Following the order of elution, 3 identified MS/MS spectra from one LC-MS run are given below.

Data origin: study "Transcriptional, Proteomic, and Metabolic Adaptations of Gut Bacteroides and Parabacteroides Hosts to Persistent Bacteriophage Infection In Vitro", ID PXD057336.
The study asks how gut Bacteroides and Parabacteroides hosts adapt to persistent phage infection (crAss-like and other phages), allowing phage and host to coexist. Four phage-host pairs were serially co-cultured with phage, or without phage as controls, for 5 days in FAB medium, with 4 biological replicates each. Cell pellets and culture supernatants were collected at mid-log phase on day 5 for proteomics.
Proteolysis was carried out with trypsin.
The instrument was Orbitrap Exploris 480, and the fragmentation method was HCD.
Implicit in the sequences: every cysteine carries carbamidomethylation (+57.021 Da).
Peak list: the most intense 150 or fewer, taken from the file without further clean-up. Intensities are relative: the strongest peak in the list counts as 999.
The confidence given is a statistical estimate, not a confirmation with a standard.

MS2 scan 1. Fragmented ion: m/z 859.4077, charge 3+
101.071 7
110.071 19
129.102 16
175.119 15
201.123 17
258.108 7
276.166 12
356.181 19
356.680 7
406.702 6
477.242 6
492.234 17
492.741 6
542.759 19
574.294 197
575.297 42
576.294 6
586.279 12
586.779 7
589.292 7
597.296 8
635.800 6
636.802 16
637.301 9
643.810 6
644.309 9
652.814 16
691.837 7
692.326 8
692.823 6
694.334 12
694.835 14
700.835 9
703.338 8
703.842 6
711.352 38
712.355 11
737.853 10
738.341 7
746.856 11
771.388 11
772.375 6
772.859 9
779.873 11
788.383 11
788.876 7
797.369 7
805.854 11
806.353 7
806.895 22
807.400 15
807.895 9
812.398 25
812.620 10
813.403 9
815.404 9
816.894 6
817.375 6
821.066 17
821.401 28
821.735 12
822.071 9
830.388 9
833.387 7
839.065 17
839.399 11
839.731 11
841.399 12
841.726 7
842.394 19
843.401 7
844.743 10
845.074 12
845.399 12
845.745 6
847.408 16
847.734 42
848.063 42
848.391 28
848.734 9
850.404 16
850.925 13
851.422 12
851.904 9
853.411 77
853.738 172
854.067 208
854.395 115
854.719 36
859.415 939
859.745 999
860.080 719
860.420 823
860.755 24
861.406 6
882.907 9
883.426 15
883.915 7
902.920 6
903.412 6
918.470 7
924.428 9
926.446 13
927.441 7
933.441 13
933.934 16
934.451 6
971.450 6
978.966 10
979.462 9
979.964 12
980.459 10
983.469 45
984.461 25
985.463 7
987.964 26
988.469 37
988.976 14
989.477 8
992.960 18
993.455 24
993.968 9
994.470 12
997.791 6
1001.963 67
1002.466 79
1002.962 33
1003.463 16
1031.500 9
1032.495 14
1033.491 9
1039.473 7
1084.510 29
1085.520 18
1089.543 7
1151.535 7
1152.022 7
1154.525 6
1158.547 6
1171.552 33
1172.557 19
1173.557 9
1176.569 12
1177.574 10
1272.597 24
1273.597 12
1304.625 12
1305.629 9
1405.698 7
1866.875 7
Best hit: DIKREEFNGSQTSTGNTHPSNTR (0.99)
Peak identities:
175.119,y1
276.166,y2
477.242,y4
574.294,y5
711.352,y6
356.181,y6++
812.398,y7
406.702,y7++
926.446,y8
983.469,y9
492.234,y9++
1084.510,y10
542.759,y10++
1171.552,y11
586.279,y11++
1272.597,y12
636.802,y12++
700.835,y13++
772.859,y15++
821.066,y22+++
771.388,b6
918.470,b7
1032.495,b8
1089.543,b9
1176.569,b10
1304.625,b11
652.814,b11++
1405.698,b12
703.338,b12++
746.856,b13++
797.369,b14++
882.907,b16++
933.441,b17++
1001.963,b18++
694.334,y6-NH3
1154.525,y11-NH3
691.837,y13-H2O++
692.326,y13-NH3++
1158.547,b10-H2O
643.810,b11-H2O++
644.309,b11-NH3++
694.835,b12-NH3++
737.853,b13-H2O++
738.341,b13-NH3++
788.383,b14-H2O++
816.894,b15-H2O++
817.375,b15-NH3++
924.428,b17-H2O++
992.960,b18-H2O++
201.123,a2
853.411,precursor-H2O+++
853.738,precursor-NH3+++
101.071,immonium Q
110.071,immonium H
356.680,y6++ 13C
575.297,y5 13C
586.779,y11++ 13C
637.301,y12++ 13C
692.823,y13-NH3++ 13C
703.842,b12++ 13C
712.355,y6 13C
813.403,y7 13C
821.401,y22+++ 13C
821.735,y22+++ 13C2
822.071,y22+++ 13C3
854.067,precursor-NH3+++ 13C
854.395,precursor-NH3+++ 13C2
927.441,y8 13C
993.455,b18-H2O++ 13C
1002.466,b18++ 13C
1002.962,b18++ 13C2
1003.463,b18++ 13C3
1033.491,b8 13C
1085.520,y10 13C
1172.557,y11 13C
1173.557,y11 13C2
1177.574,b10 13C
1273.597,y12 13C
1305.629,b11 13C

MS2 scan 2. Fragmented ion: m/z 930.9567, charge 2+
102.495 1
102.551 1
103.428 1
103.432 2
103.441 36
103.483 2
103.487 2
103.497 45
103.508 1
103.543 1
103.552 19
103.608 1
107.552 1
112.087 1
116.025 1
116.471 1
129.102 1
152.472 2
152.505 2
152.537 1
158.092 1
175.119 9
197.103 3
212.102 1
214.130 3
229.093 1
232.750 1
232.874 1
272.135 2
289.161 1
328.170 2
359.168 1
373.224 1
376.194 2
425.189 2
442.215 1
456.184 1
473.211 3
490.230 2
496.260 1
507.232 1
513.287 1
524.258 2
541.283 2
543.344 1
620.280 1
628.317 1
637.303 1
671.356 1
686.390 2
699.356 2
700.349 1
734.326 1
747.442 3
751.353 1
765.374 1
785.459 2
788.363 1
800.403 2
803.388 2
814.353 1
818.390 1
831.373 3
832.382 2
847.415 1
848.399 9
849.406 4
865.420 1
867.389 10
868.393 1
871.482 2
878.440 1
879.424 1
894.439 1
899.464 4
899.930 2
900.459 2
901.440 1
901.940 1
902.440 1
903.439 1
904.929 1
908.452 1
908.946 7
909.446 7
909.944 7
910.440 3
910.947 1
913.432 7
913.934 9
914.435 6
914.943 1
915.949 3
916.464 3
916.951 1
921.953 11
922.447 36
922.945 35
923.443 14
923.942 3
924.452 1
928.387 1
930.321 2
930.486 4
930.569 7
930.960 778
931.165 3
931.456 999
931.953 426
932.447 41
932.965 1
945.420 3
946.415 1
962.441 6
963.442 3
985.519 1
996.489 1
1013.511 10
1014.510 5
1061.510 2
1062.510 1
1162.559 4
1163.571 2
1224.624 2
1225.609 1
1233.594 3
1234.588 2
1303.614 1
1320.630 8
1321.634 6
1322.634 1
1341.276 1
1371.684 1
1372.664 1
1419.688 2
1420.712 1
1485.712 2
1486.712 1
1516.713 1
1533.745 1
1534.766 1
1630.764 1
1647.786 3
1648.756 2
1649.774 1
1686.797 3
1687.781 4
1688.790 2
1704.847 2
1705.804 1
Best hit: GRNNVSATVNPNFNSNR (0.99)
Peak identities:
175.119,y1
289.161,y2
376.194,y3
490.230,y4
637.303,y5
751.353,y6
848.399,y7
962.441,y8
1061.510,y9
1162.559,y10
1233.594,y11
1320.630,y12
1419.688,y13
1533.745,y14
1647.786,y15
214.130,b2
328.170,b3
442.215,b4
541.283,b5
628.317,b6
699.356,b7
800.403,b8
899.464,b9
1013.511,b10
1224.624,b12
1371.684,b13
1485.712,b14
1686.797,b16
158.092,y1-NH3
272.135,y2-NH3
359.168,y3-NH3
473.211,y4-NH3
620.280,y5-NH3
734.326,y6-NH3
831.373,y7-NH3
945.420,y8-NH3
1303.614,y12-NH3
1516.713,y14-NH3
1630.764,y15-NH3
197.103,b2-NH3
425.189,b4-NH3
524.258,b5-NH3
996.489,b10-NH3
513.287,a5
671.356,a7
985.519,a10
921.953,precursor-H2O++
922.447,precursor-NH3++
930.960,precursor++
212.102,internal NP
229.093,internal NN
112.087,immonium R-NH3
832.382,y7-NH3 13C
849.406,y7 13C
922.945,precursor-NH3++ 13C
923.443,precursor-NH3++ 13C2
923.942,precursor-NH3++ 13C3
931.456,precursor++ 13C
931.953,precursor++ 13C2
932.447,precursor++ 13C3
946.415,y8-NH3 13C
963.442,y8 13C
1014.510,b10 13C
1062.510,y9 13C
1163.571,y10 13C
1234.588,y11 13C
1321.634,y12 13C
1322.634,y12 13C2
1486.712,b14 13C

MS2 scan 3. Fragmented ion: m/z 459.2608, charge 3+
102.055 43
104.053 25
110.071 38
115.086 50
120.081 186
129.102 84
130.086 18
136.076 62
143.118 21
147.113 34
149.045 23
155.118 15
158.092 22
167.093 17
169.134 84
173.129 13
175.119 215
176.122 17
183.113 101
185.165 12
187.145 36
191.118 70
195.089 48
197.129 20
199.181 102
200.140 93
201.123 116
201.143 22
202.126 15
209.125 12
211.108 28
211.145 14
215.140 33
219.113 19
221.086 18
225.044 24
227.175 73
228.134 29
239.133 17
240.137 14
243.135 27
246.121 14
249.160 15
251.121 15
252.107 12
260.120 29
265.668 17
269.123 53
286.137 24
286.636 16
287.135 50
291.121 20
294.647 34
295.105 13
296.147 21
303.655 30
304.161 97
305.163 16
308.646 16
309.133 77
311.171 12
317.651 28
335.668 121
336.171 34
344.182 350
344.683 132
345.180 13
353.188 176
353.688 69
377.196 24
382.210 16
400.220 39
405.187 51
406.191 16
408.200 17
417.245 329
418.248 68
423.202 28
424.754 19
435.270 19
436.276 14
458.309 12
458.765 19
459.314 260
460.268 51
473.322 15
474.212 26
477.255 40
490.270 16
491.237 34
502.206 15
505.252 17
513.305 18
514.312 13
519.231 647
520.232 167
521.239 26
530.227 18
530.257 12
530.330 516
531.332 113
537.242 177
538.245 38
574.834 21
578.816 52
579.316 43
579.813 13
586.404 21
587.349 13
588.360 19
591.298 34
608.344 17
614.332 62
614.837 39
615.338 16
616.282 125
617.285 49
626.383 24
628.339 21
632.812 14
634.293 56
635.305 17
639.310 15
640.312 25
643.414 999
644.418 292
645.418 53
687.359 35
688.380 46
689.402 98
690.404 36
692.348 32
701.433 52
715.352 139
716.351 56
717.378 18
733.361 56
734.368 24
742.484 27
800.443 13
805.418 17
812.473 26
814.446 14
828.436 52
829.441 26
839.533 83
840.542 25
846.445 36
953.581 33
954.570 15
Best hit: EVGHNPVLLLER (0.99)
Peak identities:
175.119,y1
304.161,y2
417.245,y3
209.125,y3++
530.330,y4
265.668,y4++
643.414,y5
742.484,y6
839.533,y7
953.581,y8
286.137,b3
423.202,b4
537.242,b5
269.123,b5++
634.293,b6
317.651,b6++
733.361,b7
846.445,b8
158.092,y1-NH3
287.135,y2-NH3
400.220,y3-NH3
513.305,y4-NH3
626.383,y5-NH3
211.108,b2-H2O
405.187,b4-H2O
519.231,b5-H2O
260.120,b5-H2O++
616.282,b6-H2O
308.646,b6-H2O++
715.352,b7-H2O
828.436,b8-H2O
102.055,a1
201.123,a2
167.093,internal GH-CO
169.134,internal PV-CO
195.089,internal GH
197.129,internal PV
199.181,internal LL-CO
215.140,internal LE-CO
227.175,internal LL
243.135,internal LE
252.107,internal HN
309.133,internal GHN
311.171,internal NPV
408.200,internal VGHN
110.071,immonium H
176.122,y1 13C
202.126,a2 13C
305.163,y2 13C
406.191,b4-H2O 13C
418.248,y3 13C
514.312,y4-NH3 13C
520.232,b5-H2O 13C
521.239,b5-H2O 13C2
531.332,y4 13C
538.245,b5 13C
617.285,b6-H2O 13C
644.418,y5 13C
645.418,y5 13C2
716.351,b7-H2O 13C
734.368,b7 13C
829.441,b8-H2O 13C
840.542,y7 13C